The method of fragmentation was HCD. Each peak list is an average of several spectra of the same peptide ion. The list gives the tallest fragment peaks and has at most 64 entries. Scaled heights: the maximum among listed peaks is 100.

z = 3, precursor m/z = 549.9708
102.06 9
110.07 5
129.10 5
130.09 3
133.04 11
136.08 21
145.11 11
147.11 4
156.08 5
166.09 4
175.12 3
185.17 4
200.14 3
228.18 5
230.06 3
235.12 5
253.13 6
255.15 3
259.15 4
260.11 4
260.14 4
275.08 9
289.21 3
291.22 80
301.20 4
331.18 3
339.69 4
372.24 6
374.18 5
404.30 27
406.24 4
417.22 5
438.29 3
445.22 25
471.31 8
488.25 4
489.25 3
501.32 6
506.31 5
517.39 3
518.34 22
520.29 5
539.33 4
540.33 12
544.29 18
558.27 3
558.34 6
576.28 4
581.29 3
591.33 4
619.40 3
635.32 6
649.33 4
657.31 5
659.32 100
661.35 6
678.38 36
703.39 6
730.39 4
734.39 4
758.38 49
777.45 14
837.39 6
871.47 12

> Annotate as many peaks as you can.
291.22 [y1 +K[iTRAQ4plex]], 404.30 [y2 +I], 518.34 [y3 +N], 678.38 [y4 +C[Carbamidomethyl]], 339.69 [y4++], 777.45 [y5 +V], 260.14 [b1 +[iTRAQ4plex]-D], 374.18 [b2 +N], 445.22 [b3 +A], 544.29 [b4 +V], 659.32 [b5 +D], 758.38 [b6 +V], 871.47 [b7 +L], 501.32 [y3-NH3], 661.35 [y4-NH3], 331.18 [y4-NH3++], 417.22 [a3], 730.39 [a6], 260.11 [internal VC[Carbamidomethyl]], 275.08 [internal C[Carbamidomethyl]N], 133.04 [C(cam) immonium], 145.11 [cleaved tag]

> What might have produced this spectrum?
[iTRAQ4plex]-DNAVDVLVC[Carbamidomethyl]NIK[iTRAQ4plex] - 0.99

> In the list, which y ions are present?
y1, y2, y3, y4 and y5.

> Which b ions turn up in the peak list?
b1, b2, b3, b4, b5, b6 and b7.

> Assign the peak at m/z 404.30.
At m/z 404.30: y2, corresponding to the last 2 residues (IK), charge 1+.